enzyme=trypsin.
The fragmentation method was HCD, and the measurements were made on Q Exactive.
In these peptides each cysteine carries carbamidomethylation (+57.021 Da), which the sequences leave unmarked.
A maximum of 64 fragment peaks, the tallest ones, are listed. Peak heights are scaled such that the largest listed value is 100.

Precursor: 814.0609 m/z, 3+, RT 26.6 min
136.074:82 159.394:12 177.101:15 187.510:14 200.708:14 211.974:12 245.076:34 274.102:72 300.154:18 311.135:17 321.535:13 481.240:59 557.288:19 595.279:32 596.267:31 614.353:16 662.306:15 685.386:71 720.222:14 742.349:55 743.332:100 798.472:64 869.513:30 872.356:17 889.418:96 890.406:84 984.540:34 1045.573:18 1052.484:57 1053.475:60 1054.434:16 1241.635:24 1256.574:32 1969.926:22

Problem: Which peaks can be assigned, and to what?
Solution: 136.074 is imm. Y | 245.076 is internal DE | 274.102 is internal SAD | 300.154 is internal LAD | 481.240 is y4+ | 557.288 is b11++ | 595.279 is y5+ | 614.353 is b6+ | 685.386 is b7+ | 742.349 is y6+ | 798.472 is b8+ | 869.513 is b9+ | 889.418 is y7+ | 984.540 is b10+ | 1052.484 is y8+ | 1241.635 is b13+ | 1256.574 is y10+

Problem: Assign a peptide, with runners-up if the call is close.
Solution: KSADVLALADEAGFYFFNGNYK
Chance of being right: 0.99
Other possibilities: none found